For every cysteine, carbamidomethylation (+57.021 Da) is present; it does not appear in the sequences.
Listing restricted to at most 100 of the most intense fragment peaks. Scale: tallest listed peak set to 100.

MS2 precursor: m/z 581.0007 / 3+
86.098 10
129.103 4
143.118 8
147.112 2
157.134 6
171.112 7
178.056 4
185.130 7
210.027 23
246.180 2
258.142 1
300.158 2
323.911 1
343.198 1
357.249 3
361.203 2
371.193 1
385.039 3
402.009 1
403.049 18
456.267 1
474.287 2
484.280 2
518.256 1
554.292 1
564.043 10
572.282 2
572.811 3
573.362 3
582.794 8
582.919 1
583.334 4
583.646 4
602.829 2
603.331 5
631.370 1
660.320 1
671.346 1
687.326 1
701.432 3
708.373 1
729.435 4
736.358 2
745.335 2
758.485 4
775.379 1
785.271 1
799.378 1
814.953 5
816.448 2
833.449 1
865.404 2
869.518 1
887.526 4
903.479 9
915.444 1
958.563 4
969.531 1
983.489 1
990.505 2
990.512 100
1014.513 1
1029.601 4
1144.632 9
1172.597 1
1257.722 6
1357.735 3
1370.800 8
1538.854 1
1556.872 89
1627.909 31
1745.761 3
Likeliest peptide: LAGELLDAAEGKGAAVKK [99%]
Modified residues: none
Chemical formula: C76H133N21O25
Error: +1.2 ppm
Matched intensity: 47%
Bond coverage: 11 of 17
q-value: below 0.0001
Source protein: Small ribosomal subunit protein uS7 (rpsG, Q3K5Y4)
Position in protein: 121-138
Interpreted peaks:
y1	147.112
y6	573.362
y8	758.485
y9	887.526
y10	958.563
y11	1029.601
y12	1144.632
y12(2+)	572.811
y13	1257.722
y14	1370.800
y16	1556.872
y17	1627.909
b2	185.130
b4	371.193
b5	484.280
b10	983.489
y1-18	129.103
y3-17	357.249
y9-18	869.518
y16-18	1538.854
a2	157.134
a4	343.198
AV-28 internal	143.118
AV internal	171.112
L/I immonium	86.098

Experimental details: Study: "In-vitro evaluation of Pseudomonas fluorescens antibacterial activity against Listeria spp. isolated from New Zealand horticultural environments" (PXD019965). Species sampled: Pseudomonas fluorescens. Digestion of the proteins employed trypsin. The mass spectrometer used for acquisition was TripleTOF 6600.